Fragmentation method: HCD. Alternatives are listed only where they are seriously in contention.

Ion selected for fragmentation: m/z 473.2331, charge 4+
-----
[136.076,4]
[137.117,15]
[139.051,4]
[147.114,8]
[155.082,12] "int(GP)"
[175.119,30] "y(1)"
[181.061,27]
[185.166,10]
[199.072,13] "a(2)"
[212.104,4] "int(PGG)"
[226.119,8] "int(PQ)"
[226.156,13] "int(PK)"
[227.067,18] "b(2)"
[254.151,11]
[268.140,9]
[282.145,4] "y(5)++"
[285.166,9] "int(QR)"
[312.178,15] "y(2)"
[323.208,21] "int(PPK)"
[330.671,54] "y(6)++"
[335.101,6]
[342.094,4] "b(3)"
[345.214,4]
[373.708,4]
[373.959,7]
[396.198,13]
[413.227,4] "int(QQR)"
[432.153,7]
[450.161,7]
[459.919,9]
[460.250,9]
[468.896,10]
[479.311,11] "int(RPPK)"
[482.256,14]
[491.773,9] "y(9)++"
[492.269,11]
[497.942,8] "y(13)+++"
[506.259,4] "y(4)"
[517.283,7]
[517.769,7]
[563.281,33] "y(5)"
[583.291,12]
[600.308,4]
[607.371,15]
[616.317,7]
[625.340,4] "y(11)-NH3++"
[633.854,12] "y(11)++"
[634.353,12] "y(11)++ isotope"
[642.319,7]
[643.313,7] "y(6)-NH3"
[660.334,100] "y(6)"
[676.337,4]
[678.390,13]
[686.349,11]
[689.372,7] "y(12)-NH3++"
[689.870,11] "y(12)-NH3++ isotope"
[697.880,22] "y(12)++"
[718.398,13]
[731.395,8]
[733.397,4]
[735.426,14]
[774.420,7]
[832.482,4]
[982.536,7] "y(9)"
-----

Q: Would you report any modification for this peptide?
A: Yes; cyclisation to pyroglutamate on the N-terminus.

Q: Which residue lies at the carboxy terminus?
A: Arginine (R).

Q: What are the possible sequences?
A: [-17.0265]-QDDGPQQRPPKPGGHHR
Confidence: firm, 99%

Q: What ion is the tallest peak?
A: m/z 660.334 is identified as y(6), representing the last 6 residues (PGGHHR), charge 1+.

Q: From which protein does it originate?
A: Proline-rich protein 4 (PRR4, Q16378), residues 65 to 81.

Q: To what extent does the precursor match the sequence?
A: The expected m/z is 473.2333, making the error -0.4 ppm.